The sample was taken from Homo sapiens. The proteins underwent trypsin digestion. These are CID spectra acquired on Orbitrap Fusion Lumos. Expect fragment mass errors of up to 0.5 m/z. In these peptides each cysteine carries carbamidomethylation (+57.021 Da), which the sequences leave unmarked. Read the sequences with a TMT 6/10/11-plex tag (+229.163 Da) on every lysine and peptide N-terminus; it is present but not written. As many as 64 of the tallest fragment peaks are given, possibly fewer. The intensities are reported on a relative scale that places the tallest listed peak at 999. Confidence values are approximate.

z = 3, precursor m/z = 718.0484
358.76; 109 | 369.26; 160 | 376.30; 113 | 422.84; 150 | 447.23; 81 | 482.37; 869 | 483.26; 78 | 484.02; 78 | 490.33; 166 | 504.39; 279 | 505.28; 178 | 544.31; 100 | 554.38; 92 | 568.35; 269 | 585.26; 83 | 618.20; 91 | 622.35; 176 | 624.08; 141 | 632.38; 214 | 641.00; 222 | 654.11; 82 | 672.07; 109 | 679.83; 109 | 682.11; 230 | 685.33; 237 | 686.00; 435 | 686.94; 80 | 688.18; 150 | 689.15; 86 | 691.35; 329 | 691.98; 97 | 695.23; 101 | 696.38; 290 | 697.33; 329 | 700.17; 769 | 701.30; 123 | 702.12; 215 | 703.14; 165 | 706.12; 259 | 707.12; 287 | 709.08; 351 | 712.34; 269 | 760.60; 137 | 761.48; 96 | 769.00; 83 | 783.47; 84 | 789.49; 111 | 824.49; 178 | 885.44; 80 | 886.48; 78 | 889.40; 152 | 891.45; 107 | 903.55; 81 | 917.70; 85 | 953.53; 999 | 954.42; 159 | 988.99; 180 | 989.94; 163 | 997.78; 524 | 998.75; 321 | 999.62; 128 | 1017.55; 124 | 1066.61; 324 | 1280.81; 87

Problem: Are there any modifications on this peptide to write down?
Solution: No modification to report.

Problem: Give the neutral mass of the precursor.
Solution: 2151.123 Da, from (m/z − 1.00728) × 3.

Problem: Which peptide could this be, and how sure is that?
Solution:
#1 KEQYQQQQQWGSR: 0.99

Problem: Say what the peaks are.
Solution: 358.76 is b2²⁺; 422.84 is b3²⁺; 504.39 is b4²⁺; 568.35 is b5²⁺; 632.38 is b6²⁺; 696.38 is b7²⁺; 712.34 is precursor-H2O³⁺; 760.60 is b8²⁺; 783.47 is y12²⁺; 824.49 is b9²⁺; 889.40 is y7; 917.70 is b10²⁺; 1017.55 is y8